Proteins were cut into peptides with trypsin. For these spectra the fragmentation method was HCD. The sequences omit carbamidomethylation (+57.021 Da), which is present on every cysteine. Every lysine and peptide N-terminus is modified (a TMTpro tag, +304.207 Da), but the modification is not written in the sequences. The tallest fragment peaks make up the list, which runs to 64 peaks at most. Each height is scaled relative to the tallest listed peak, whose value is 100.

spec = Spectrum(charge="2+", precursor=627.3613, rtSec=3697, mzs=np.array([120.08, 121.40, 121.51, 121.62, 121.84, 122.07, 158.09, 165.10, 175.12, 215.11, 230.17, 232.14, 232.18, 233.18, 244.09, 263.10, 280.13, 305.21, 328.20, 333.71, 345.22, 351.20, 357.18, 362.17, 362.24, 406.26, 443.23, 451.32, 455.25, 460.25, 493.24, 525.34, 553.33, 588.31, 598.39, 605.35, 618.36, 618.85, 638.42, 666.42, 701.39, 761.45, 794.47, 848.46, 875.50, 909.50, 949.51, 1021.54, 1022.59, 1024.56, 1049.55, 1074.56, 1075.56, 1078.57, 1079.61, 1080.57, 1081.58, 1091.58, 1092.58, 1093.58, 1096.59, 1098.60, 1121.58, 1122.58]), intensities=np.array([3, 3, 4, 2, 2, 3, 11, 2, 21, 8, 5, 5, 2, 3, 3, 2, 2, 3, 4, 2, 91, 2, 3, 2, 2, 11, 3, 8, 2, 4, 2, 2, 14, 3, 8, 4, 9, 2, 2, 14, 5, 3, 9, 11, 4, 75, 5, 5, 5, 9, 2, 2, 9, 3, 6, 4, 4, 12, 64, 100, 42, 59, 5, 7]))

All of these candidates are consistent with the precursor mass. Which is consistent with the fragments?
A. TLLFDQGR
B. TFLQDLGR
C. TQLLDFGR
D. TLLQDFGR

B, peptide TFLQDLGR. Matches (b and y ions) = 6 for A, 15 for B, 6 for C and 6 for D.

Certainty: 99%
Fragment matches:
y3+: 345.22
b5+: 909.50
y1+: 175.12
b2+: 553.33
b3+: 666.42
y7+: 848.46
b1+: 406.26
y1-NH3+: 158.09
b4+: 794.47
prec-H2O++: 618.36
y2-NH3+: 215.11
b7+: 1079.61
b6+: 1022.59
y2+: 232.14
y6+: 701.39
y3-NH3+: 328.20
y4+: 460.25
int(QD): 244.09
whole tag: 305.21
int(LQD): 357.18
immonium F: 120.08
y4-NH3+: 443.23
y5+: 588.31
prec-NH3++: 618.85
y6++: 351.20
a3+: 638.42
a2+: 525.34